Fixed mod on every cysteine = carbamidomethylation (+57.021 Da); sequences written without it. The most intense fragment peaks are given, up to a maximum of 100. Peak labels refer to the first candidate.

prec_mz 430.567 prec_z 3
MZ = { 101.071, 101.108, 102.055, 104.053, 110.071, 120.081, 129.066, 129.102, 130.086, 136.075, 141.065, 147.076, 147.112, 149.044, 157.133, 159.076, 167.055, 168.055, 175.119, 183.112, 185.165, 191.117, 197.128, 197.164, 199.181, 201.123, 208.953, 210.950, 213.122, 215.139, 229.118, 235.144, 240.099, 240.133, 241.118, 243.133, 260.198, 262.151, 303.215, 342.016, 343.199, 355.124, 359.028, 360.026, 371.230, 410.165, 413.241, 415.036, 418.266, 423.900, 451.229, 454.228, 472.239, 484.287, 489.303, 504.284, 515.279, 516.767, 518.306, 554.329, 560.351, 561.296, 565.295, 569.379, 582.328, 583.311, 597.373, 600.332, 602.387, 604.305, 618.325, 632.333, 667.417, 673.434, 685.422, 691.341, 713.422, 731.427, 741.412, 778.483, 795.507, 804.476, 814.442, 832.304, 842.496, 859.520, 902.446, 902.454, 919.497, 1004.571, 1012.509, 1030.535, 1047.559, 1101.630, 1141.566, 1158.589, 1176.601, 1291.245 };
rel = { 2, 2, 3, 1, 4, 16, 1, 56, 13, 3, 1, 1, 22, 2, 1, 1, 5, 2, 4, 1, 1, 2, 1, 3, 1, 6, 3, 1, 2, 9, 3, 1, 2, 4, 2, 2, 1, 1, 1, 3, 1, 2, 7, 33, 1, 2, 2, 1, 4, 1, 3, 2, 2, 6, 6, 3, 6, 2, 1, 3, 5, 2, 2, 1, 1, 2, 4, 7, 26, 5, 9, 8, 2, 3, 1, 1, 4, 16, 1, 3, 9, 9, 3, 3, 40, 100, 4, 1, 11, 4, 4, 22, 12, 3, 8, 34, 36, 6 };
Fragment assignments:
  147.112 y1 +K
  303.215 y2 +R
  560.351 y4 +EK
  673.434 y5 +L
  804.476 y6 +M
  919.497 y7 +D
  1047.559 y8 +Q
  1176.601 y9 +E
  243.133 b2 +IE
  129.102 y1-H2O
  130.086 y1-NH3
  1030.535 y8-NH3
  515.279 y8-H2O++
  1158.589 y9-H2O
  215.139 a2
  343.199 a3
  371.230 int LEK
  101.071 immonium Q
  101.108 immonium K
  102.055 immonium E
  104.053 immonium M
Call: IEQDMLEKRK [99%]
Elemental formula: C54H96N16O18S
Theoretical neutral mass: 1288.6809 Da
Explained intensity: 37%
Cleavages seen: 8 of 9
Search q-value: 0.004
Source protein: Nexilin (NEXN, Q0ZGT2)
Species: Homo sapiens
Observed mass: 1288.679 Da
Order not shown by the fragments: E7-K8

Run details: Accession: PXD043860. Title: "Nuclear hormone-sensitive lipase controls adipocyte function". The sample material stems from Homo sapiens. Digestion protease: trypsin. Run on Q Exactive. These are deconvoluted peaks, so an ion of higher charge, the precursor included, can appear at its 1+ m/z.